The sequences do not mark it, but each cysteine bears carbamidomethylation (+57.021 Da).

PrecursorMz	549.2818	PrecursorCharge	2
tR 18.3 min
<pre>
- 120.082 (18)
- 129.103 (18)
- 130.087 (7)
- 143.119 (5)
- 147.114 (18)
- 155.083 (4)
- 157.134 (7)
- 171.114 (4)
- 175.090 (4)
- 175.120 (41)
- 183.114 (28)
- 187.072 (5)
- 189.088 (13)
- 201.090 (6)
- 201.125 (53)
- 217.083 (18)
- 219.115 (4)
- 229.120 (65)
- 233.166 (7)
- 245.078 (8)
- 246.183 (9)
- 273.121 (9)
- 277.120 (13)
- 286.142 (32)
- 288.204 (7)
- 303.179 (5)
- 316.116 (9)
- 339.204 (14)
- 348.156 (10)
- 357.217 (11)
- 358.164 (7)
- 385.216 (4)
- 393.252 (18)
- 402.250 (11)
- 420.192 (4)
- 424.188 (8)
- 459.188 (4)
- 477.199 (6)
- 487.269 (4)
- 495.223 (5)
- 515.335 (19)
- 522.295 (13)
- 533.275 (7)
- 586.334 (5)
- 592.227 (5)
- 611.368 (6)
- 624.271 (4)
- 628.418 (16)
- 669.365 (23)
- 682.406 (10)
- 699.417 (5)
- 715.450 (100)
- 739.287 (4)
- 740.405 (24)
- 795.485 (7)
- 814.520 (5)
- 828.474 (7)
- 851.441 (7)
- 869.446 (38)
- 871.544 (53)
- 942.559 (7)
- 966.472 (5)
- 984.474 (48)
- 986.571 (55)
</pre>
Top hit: LDEAFEFVK - very high, 99%
Chemical formula: C52H76N10O16 | Theoretical neutral mass: 1096.5441 Da | Mass error: +4.5 ppm | Explained intensity: 40% | Bond coverage: 8 of 8 | Source protein: Dual specificity protein phosphatase 1 (DUSP1, P28562) | Order taken from the database: none
Peak annotations:
147.114  y1
246.183  y2
393.252  y3
522.295  y4
669.365  y5
740.405  y6
869.446  y7
984.474  y8
229.120  b2
358.164  b3
129.103  y1-H2O
130.087  y1-NH3
851.441  y7-H2O
201.125  a2
316.116  int. DEA
348.156  int. EAF
424.188  int. FEF
477.199  int. EAFE
120.082  immonium F

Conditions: This sample is of Homo sapiens origin. Conditions of this sample: strain: MDA-MB-231; material: cells; genotype: stable expression of Flag-UFL1; treatment: MG132; anti-Flag pull-down of Flag-UFL1; time: 6 h MG132; extract: anti-Flag immunoprecipitate, in-gel tryptic digest. Enzymatic digestion was performed using trypsin. Spectra from Q Exactive, fragmentation method HCD.